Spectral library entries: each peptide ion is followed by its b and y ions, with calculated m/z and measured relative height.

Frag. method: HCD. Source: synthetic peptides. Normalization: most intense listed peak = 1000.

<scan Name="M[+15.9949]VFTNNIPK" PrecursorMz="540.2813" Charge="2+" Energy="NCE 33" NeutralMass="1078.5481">
<mz_array>147.113 244.166 247.111 357.250 394.180 495.227 585.336 686.383 723.313 833.452</mz_array>
<intensity_array>929 1000 253 70 125 50 70 300 46 457</intensity_array>
<ion>"y1" "y2" "b2" "y3" "b3" "b4" "y5" "y6" "b6" "y7"</ion>
</scan>

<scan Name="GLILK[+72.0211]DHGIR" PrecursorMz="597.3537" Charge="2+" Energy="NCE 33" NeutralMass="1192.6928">
<mz_array>171.113 175.119 284.197 288.203 345.224 397.281 399.217 455.759 482.283 512.301 568.843 597.310 797.426 849.483 910.510 1023.595</mz_array>
<intensity_array>215 273 450 33 184 51 139 345 671 213 39 553 813 47 1000 310</intensity_array>
<ion>"b2" "y1" "b3" "y2" "y3" "b4" "y6++" "y7++" "y4" "y8++" "y9++" "y5" "y6" "b7" "y7" "y8"</ion>
</scan>

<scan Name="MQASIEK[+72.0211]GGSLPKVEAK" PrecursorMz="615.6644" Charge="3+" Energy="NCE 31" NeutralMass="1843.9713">
<mz_array>147.113 218.150 260.106 331.143 347.193 392.750 446.261 531.250 531.260 574.356 593.346 657.867 660.302 671.409 714.409 757.925 784.493 793.443 860.418 917.440 928.546 985.568 1185.684</mz_array>
<intensity_array>1000 438 725 234 138 101 12 124 124 27 68 18 61 693 95 35 26 503 25 256 166 385 259</intensity_array>
<ion>"y1" "y2" "b2" "b3" "y3" "y7++" "y4" "b10++" "b5" "y5" "y11++" "y12++" "b6" "y6" "y13++" "y14++" "y7" "y15++" "b7" "b8" "y9" "y10" "y11"</ion>
</scan>

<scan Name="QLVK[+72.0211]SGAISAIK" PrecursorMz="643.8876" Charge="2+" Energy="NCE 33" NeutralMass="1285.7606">
<mz_array>147.113 242.150 260.197 331.234 341.218 343.198 418.266 473.782 523.316 531.350 541.334 602.387 628.366 659.409 746.441 756.425 946.557 1045.625 1158.709</mz_array>
<intensity_array>306 353 215 96 240 24 265 131 126 91 22 43 23 344 1000 31 625 475 34</intensity_array>
<ion>"y1" "b2" "y2" "y3" "b3" "b6++" "y4" "y9++" "y10++" "y5" "b4" "y6" "b5" "y7" "y8" "b7" "y9" "y10" "y11"</ion>
</scan>

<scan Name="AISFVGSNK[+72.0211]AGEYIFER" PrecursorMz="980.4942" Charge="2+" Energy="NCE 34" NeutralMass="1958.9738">
<mz_array>175.119 185.128 272.160 304.162 419.229 451.230 518.297 564.314 727.377 856.420 913.441 984.479 1184.595 1298.638 1385.670 1442.691 1541.759 1775.860</mz_array>
<intensity_array>324 309 284 104 50 218 33 90 192 46 396 426 190 186 205 1000 204 53</intensity_array>
<ion>"y1" "b2" "b3" "y2" "b4" "y3" "b5" "y4" "y5" "y6" "y7" "y8" "y9" "y10" "y11" "y12" "y13" "y15"</ion>
</scan>

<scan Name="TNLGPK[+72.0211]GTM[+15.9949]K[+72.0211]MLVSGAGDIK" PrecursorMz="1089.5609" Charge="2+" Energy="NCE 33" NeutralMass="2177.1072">
<mz_array>147.113 216.098 260.197 329.182 375.224 386.203 432.245 503.282 560.304 647.336 746.404 859.488 896.963 925.474 990.529 1190.645 1337.680 1438.728 1495.750 1792.918</mz_array>
<intensity_array>199 675 433 136 60 71 181 99 422 1000 445 372 289 86 196 169 80 142 233 85</intensity_array>
<ion>"y1" "b2" "y2" "b3" "y3" "b4" "y4" "y5" "y6" "y7" "y8" "y9" "y16++" "y17++" "y10" "y11" "y12" "y13" "y14" "y16"</ion>
</scan>

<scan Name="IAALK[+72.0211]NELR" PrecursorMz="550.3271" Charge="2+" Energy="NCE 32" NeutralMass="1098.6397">
<mz_array>175.119 185.128 256.166 288.203 366.206 369.250 417.246 422.748 458.267 493.785 531.289 569.366 731.405 844.489 915.526 925.535 986.563</mz_array>
<intensity_array>425 977 576 200 79 16 44 154 116 52 542 14 819 498 1000 10 529</intensity_array>
<ion>"y1" "b2" "b3" "y2" "y5++" "b4" "y3" "y6++" "y7++" "y8++" "y4" "b5" "y5" "y6" "y7" "b8" "y8"</ion>
</scan>

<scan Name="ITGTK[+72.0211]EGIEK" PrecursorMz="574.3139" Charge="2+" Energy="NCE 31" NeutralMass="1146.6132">
<mz_array>147.113 215.139 272.160 276.155 288.155 388.213 389.239 438.737 446.261 517.772 575.304 702.367 759.388 775.420 876.467 933.489 1034.536</mz_array>
<intensity_array>247 66 7 29 31 1 6 25 33 18 1000 2 11 20 1 76 17</intensity_array>
<ion>"y1" "b2" "b3" "y2" "y5++" "y6++" "y3" "y7++" "y4" "y9++" "y5" "b6" "b7" "y6" "y7" "y8" "y9"</ion>
</scan>

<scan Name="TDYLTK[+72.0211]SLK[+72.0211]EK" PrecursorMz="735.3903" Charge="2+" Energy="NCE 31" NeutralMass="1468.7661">
<mz_array>147.113 217.082 276.155 380.145 438.755 476.271 489.279 493.229 594.277 676.388 876.504 977.551 994.509 1090.635 1194.625</mz_array>
<intensity_array>985 817 258 594 84 261 135 156 83 440 256 1000 107 184 45</intensity_array>
<ion>"y1" "b2" "y2" "b3" "y6++" "y3" "y7++" "b4" "b5" "y5" "y6" "y7" "b8" "y8" "b9"</ion>
</scan>

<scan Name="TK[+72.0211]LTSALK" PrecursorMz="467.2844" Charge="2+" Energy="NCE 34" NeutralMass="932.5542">
<mz_array>147.113 260.197 302.171 331.234 415.255 416.761 418.266 519.314 632.398 832.514</mz_array>
<intensity_array>812 360 508 135 112 87 156 381 1000 187</intensity_array>
<ion>"y1" "y2" "b2" "y3" "b3" "y7++" "y4" "y5" "y6" "y7"</ion>
</scan>

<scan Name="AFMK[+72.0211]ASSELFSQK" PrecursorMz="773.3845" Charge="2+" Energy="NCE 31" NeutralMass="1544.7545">
<mz_array>147.113 219.113 275.171 350.153 362.203 509.272 550.269 598.812 621.307 622.356 636.302 664.332 708.339 751.398 838.430 925.463 996.500 1037.497 1196.616 1327.656 1474.725</mz_array>
<intensity_array>484 1000 567 117 469 313 206 88 156 136 12 121 54 136 146 688 970 11 311 129 16</intensity_array>
<ion>"y1" "b2" "y2" "b3" "y3" "y4" "b4" "y10++" "b5" "y5" "b11++" "y11++" "b6" "y6" "y7" "y8" "y9" "b9" "y10" "y11" "y12"</ion>
</scan>

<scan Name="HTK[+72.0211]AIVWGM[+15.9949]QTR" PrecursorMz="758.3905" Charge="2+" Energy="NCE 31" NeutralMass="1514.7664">
<mz_array>175.119 239.114 447.219 454.753 483.264 510.267 539.279 551.261 608.282 623.351 722.420 794.361 893.430 908.499 965.520 1006.514 1077.551 1112.556 1277.667 1378.715</mz_array>
<intensity_array>1000 793 24 33 28 297 51 15 28 180 108 97 150 8 68 70 113 26 51 115</intensity_array>
<ion>"y1" "b2" "y7++" "b7++" "b8++" "b4" "y9++" "y4" "y5" "b5" "b6" "y6" "y7" "b7" "b8" "y8" "y9" "b9" "y10" "y11"</ion>
</scan>